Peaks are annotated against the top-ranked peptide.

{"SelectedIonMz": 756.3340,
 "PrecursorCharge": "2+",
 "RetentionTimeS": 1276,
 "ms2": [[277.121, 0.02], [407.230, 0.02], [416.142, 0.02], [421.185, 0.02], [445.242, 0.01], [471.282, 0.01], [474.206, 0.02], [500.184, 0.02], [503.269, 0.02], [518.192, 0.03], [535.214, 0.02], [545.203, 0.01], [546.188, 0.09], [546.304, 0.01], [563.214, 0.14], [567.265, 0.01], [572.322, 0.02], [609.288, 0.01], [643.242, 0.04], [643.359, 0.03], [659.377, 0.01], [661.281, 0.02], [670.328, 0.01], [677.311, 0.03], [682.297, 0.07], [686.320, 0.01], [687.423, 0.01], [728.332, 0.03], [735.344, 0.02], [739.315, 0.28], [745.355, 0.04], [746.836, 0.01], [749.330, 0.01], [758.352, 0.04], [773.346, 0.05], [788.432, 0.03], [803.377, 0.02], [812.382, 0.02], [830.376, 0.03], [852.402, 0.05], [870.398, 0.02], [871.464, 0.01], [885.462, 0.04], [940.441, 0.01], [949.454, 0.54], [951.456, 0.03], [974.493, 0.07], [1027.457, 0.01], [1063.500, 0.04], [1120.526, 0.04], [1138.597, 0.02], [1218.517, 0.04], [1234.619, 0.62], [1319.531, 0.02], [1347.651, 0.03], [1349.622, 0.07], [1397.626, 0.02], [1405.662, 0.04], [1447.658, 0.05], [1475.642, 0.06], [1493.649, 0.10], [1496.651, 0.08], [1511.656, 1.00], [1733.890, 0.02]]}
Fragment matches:
m/z 1511.656: precursor
m/z 949.454: y8
m/z 739.315: y6
m/z 563.214: b5
m/z 546.188: b5-NH3
m/z 682.297: y5
m/z 852.402: y7
m/z 773.346: b7
m/z 1120.526: y10
m/z 1063.500: y9
m/z 1218.517: y11-NH3
m/z 885.462: y8-CH4SO
m/z 643.242: b6-NH3
m/z 745.355: a7
m/z 830.376: b8
m/z 407.230: y3
m/z 416.142: int. EDGN
m/z 277.121: b2
m/z 503.269: y4-CH4SO
m/z 567.265: y4
m/z 545.203: b5-H2O
Putative IDs: {"FEDGNPIGN(deam)C(cam)M(ox)IK": "confident"}
Mods: deamidation on N9, carbamidomethylation on C10 and oxidation on M11; Error: +6.8 ppm; Cleavages seen: 9 of 12

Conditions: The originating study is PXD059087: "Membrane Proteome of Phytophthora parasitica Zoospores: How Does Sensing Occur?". The biological material was derived from Phytophthora nicotianae. Experimental condition: material: zoospore flagella membrane fraction; time: zoospore stage; medium: V8 liquid medium, then 2% water agar for 7 days, zoospores released in water; extract: membrane-enriched (Mem-PER), SDS-PAGE gel band in-gel tryptic digest. Proteins were cut into peptides with trypsin. The instrument used was timsTOF Pro.